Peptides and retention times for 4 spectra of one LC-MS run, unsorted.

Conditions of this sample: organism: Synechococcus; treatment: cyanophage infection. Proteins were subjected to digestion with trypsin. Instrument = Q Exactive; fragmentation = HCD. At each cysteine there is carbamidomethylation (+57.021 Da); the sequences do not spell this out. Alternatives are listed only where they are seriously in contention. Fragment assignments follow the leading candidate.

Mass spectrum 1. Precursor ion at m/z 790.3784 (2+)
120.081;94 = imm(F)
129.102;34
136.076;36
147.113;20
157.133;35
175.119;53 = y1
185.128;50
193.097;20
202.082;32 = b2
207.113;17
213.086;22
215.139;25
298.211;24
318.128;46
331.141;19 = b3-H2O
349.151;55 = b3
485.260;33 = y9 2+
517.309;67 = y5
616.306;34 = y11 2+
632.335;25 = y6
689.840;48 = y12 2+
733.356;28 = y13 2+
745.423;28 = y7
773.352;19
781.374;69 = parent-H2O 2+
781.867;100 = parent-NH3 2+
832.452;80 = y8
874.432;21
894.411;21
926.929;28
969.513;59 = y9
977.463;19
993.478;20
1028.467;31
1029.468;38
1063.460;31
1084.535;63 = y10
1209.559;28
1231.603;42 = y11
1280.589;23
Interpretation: NSFFDHSLDAASIR - 0.99
Recorded at 145.4 min

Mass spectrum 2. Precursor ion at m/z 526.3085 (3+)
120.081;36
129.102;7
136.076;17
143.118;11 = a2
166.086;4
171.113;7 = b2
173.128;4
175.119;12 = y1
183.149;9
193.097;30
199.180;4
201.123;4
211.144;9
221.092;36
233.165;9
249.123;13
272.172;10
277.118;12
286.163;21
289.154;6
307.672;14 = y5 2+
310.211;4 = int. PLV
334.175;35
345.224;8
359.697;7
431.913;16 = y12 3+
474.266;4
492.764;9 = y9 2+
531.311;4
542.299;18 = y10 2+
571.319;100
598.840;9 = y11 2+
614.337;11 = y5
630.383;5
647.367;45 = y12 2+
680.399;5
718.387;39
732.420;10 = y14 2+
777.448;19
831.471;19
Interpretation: LGLPLVVVGDGPERR - 0.99
Recorded at 155.8 min

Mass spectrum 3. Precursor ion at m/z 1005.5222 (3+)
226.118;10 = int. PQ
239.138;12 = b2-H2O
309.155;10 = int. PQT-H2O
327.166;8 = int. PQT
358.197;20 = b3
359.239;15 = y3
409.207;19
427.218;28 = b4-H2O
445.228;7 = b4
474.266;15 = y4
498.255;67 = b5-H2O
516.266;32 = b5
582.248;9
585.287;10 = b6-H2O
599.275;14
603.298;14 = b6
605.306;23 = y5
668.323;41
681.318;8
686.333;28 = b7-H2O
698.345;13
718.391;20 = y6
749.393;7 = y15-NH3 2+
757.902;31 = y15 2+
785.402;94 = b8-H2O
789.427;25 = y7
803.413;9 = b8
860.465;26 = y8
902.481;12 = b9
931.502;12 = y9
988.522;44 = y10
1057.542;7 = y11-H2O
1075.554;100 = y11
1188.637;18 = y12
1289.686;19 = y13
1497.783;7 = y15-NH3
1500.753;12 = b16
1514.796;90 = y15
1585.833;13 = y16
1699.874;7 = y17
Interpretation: [Acetyl]-TLTSASTVVGGLDANAPQTISGAAALMDALR - 0.99
Recorded at 227.7 min

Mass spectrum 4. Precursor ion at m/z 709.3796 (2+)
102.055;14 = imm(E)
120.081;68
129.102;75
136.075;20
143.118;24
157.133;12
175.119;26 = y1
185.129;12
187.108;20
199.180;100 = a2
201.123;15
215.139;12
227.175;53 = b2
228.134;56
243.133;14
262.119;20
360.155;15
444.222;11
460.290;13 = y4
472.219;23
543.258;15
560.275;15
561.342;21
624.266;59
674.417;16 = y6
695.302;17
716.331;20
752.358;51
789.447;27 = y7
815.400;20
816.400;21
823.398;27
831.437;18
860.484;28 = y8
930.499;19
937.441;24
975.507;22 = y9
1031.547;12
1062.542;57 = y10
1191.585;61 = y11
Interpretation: LLESDADLTTALR - 0.99
Recorded at 141.6 min